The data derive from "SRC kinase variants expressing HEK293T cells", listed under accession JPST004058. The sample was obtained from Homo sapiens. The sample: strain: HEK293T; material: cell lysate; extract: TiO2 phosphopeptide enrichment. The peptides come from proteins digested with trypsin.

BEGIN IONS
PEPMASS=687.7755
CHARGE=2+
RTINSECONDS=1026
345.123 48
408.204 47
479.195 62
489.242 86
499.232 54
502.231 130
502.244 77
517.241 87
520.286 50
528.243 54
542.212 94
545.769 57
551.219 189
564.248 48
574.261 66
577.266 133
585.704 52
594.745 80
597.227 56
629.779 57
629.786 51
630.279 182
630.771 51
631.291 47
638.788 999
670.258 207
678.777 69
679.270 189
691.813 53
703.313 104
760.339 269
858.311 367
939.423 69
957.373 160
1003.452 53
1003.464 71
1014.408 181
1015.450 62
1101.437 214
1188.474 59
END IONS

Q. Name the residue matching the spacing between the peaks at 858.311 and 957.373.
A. A difference of 99.062 is observed; it matches valine (V), residue mass 99.068.

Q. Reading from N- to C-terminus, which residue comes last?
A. R, arginine.

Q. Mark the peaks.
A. y7 577.266, y10 +GGS[Phospho] 858.311, y11 +V 957.373, y11++ 479.195, y12 +G 1014.408, y13 +S 1101.437, y13++ 551.219, y14 +S 1188.474, y14++ 594.745, b5 517.241, b6 +G 574.261, b7 +G 631.291, y6-H2O 502.231, y9-H3PO4 703.313, y10-H3PO4 760.339, y13-H3PO4 1003.452, y13-H2O++ 542.212, b5-H2O 499.232, precursor-H3PO4++ 638.788, precursor-H2O++ 678.777, precursor-NH3++ 679.270

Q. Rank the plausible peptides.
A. WSSGVGGS[Phospho]GGGSSGR
Confidence: good, 85%
Close rivals: WSSGVGGSGGGSS[Phospho]GR (speculative, 5%); WSSGVGGSGGGS[Phospho]SGR (speculative, 5%)
The fragments leave the site open.